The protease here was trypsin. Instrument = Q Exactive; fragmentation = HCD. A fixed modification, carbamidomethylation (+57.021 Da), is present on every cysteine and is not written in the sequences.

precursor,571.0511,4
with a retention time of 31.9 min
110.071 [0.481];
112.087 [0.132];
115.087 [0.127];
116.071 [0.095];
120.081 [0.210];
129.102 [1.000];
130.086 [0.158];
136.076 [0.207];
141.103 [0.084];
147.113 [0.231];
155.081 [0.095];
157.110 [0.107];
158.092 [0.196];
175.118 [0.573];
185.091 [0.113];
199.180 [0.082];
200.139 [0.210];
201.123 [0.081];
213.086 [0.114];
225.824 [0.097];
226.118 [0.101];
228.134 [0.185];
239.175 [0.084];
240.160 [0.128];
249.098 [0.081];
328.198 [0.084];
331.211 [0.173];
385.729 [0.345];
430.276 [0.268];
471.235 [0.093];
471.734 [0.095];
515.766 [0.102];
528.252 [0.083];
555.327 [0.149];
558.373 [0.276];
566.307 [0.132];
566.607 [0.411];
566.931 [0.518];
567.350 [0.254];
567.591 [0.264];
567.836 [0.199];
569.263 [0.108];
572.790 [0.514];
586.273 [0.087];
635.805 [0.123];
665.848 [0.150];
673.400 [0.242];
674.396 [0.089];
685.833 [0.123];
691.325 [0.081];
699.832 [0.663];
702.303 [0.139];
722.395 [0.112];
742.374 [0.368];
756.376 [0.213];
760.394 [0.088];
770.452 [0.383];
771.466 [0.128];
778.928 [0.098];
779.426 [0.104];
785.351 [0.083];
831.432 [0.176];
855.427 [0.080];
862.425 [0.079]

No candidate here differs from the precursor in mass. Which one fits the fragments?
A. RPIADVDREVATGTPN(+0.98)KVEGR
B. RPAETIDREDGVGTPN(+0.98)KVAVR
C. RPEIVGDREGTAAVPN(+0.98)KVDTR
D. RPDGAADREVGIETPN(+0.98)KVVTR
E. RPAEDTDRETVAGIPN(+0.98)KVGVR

E, namely RPAEDTDRETVAGIPN(+0.98)KVGVR. Matched b and y ions per candidate: 1 for A, 1 for B, 1 for C, 1 for D and 15 for E.

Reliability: high
Identified fragments: immonium R-NH3 = 112.09; y1-NH3 = 158.09; y1 = 175.12; internal VAG = 228.13; y3 = 331.21; y7^2+ = 385.73; y4 = 430.28; b8^2+ = 471.24; b8^2+ M+1 = 471.73; y5 = 558.37; b5 = 569.26; b10^2+ = 586.27; b11^2+ = 635.81; y6 = 673.40; b13-NH3^2+ = 691.33; b13^2+ = 699.83; b14^2+ = 756.38; y7 = 770.45; b7 = 785.35; b16^2+ = 862.43